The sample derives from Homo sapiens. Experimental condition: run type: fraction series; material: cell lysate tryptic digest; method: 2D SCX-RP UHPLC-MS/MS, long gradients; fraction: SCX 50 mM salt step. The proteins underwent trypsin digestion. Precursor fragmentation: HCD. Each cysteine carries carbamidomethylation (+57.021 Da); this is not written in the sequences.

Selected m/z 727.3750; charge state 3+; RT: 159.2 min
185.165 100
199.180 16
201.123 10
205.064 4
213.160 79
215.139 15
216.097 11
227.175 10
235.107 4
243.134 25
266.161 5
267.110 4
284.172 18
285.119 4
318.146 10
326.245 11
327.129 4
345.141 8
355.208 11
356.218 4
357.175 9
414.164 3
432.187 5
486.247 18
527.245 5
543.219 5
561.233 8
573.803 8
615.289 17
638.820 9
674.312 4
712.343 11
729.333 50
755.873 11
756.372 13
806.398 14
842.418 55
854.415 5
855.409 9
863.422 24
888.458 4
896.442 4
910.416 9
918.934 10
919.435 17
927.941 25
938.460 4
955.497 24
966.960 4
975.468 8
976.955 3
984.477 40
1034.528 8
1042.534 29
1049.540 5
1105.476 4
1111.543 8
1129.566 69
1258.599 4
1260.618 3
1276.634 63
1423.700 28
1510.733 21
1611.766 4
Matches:
  VLLQ[Deamidated]NTSFFSSLLNEMAHK (high, 90%)
  VLLQN[Deamidated]TSFFSSLLNEMAHK (very low, 5%)
PTMs: deamidation on Q4; Monoisotopic mass: 2179.0983 Da; Cleavages seen: 16 of 18; Source protein: Importin-11 (IPO11, Q9UI26); Location: 798-816; Order not fixed by the main ion series: V1-L2, H18-K19
Peak annotations under the best match:
a2: 185.165
b2: 213.160
y10: 1129.566
y11: 1276.634
y7: 842.418
y6: 729.333
y17^2: 984.477
y9: 1042.534
y12: 1423.700
int. LQ[Deamidated]: 243.134
y16^2: 927.941
y8: 955.497
y15^2: 863.422
y13: 1510.733
y2: 284.172
y4: 486.247
y5: 615.289
y16-NH3^2: 919.435
int. LL-CO: 199.180
int. LQ[Deamidated]-CO: 215.139
y14^2: 806.398
y13^2+i: 756.372
y3: 355.208
int. NT: 216.097
y13^2: 755.873
b3: 326.245
int. SL: 201.123
y16-H2O^2: 918.934
int. LL: 227.175
int. LQ[Deamidated]N: 357.175
y11^2: 638.820
int. Q[Deamidated]NT: 345.141
y10-H2O: 1111.543
y17-H2O^2: 975.468
b9-NH3: 1034.528
y2-H2O: 266.161
y15-H2O^2: 854.415
y14: 1611.766
int. SF: 235.107
int. Q[Deamidated]NT-H2O: 327.129
int. LLQ[Deamidated]: 356.218